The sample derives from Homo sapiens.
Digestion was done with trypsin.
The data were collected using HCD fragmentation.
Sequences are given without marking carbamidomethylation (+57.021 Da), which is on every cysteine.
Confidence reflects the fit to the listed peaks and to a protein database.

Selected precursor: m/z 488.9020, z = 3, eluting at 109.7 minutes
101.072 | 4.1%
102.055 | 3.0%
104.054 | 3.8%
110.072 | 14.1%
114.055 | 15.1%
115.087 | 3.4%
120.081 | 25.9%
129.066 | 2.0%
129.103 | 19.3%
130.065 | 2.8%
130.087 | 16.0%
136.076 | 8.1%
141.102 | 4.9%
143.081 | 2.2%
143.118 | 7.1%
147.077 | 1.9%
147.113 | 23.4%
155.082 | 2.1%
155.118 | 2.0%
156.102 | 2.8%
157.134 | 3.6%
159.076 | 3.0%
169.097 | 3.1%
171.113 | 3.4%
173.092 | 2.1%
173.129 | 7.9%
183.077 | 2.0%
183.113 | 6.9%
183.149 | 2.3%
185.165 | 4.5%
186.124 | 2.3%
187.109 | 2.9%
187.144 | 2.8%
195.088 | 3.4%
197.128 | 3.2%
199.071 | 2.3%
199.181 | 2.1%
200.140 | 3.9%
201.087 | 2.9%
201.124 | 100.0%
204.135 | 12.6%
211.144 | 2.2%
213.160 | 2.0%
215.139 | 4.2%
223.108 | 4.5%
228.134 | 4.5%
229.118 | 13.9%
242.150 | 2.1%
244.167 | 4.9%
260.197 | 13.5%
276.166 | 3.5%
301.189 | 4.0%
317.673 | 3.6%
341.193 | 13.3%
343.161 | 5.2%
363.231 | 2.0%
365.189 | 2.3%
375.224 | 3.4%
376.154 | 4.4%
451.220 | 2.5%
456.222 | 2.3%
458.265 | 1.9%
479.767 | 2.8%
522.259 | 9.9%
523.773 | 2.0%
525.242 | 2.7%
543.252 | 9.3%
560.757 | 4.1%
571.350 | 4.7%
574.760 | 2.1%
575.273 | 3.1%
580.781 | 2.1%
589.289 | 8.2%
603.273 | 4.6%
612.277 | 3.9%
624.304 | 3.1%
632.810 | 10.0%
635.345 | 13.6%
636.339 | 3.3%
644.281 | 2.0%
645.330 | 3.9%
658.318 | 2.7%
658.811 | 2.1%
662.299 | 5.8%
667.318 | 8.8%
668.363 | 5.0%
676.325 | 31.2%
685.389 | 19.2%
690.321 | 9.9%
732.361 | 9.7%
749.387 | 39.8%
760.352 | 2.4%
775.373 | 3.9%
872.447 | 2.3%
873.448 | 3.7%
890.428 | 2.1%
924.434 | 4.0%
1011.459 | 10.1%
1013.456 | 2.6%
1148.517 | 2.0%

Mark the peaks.
147.113 = y1 +K | 204.135 = y2 +G | 341.193 = y3 +H | 456.222 = y4 +D | 543.252 = y5 +S | 690.321 = y6 +F | 890.428 = y8 +SL | 523.773 = y9^2 +R | 589.289 = y10^2 +M | 632.810 = y11^2 +S | 676.325 = y12^2 +S | 451.220 = y12^3 | 114.055 = b1 +(ac)-A | 201.087 = b2 +S | 662.299 = b6 | 775.373 = b7 +L | 129.103 = y1-H2O | 130.087 = y1-NH3 | 186.124 = y2-H2O | 187.109 = y2-NH3 | 525.242 = y5-H2O | 580.781 = y10-NH3^2 | 624.304 = y11-NH3^2 | 667.318 = y12-H2O^2 | 183.077 = b2-H2O | 644.281 = b6-H2O | 173.092 = a2 | 104.054 = imm. M | 110.072 = imm. H | 120.081 = imm. F

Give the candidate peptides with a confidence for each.
(ac)-ASSMRSLFSDHGK
ID confidence: 0.99